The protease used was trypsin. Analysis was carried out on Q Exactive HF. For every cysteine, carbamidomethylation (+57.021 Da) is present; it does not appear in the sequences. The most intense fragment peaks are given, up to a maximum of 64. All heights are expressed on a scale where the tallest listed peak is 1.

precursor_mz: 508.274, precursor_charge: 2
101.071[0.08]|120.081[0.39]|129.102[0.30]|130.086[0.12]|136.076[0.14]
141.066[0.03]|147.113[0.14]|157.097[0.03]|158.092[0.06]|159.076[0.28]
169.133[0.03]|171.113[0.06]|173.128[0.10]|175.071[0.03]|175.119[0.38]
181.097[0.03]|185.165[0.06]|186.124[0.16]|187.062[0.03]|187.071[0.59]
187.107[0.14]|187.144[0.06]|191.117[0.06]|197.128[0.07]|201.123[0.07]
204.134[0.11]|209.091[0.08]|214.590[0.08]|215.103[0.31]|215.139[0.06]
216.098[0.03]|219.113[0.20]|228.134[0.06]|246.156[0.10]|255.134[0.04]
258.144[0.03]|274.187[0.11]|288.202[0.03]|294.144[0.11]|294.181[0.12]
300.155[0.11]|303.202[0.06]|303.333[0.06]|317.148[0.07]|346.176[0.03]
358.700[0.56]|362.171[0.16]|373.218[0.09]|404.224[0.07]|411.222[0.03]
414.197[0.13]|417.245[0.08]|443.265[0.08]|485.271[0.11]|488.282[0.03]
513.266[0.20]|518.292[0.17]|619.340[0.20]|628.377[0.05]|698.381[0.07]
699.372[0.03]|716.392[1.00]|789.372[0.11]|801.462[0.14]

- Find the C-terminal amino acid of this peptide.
  The residue is lysine (K).

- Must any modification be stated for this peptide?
  No modifications to list.

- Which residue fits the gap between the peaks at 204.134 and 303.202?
  Gap of 99.068 observed, consistent with residue mass 99.068 for valine (V).

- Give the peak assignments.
  y1 (147.11), y2 (204.13), y3 (303.20), y4 (417.25), y5 (518.29), y6 (619.34), y7 (716.39), y7^2+ (358.70), b2 (187.07), b3 (300.16), y1-H2O (129.10), y1-NH3 (130.09), y2-H2O (186.12), y2-NH3 (187.11), y7-H2O (698.38), y7-NH3 (699.37), a2 (159.08), int(VG) (157.10), int(TN) (216.10), int(PTTN) (414.20), int(PTTNV) (513.27)

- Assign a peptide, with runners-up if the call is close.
  DALPTTNVGK
ID confidence: 99%